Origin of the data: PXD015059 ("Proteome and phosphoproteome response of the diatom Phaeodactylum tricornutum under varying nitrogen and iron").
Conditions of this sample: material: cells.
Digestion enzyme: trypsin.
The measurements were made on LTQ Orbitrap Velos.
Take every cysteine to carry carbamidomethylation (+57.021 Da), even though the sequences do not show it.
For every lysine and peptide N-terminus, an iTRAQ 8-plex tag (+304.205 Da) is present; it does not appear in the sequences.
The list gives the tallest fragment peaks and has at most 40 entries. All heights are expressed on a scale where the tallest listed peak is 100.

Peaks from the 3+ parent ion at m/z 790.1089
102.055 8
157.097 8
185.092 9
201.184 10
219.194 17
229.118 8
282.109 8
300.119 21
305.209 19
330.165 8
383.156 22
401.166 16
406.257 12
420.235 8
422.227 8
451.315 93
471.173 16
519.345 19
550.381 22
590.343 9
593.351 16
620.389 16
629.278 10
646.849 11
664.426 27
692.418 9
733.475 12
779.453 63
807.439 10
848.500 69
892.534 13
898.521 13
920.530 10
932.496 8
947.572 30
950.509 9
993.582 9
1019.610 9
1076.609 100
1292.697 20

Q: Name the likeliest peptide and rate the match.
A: TITLDVEPSDTIDNVK
Reliability: 99%

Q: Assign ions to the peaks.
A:
  102.055 imm(E)
  157.097 internal PS-28
  185.092 internal PS
  229.118 internal LD
  282.109 internal PSD-18
  300.119 internal PSD
  305.209 cleaved tag
  330.165 internal TLD
  401.166 internal PSDT
  406.257 b1
  451.315 y1
  519.345 b2
  550.381 y2
  620.389 b3
  629.278 internal PSDTID
  646.849 y9^2+
  664.426 y3
  733.475 b4
  779.453 y4
  848.500 b5
  892.534 y5
  947.572 b6
  993.582 y6
  1076.609 b7
  1292.697 y9

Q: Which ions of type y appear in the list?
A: y1, y2, y3, y4, y5, y6 and y9.

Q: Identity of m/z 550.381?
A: The ion at m/z 550.381 is y2, corresponding to the last 2 residues (VK), charge 1+.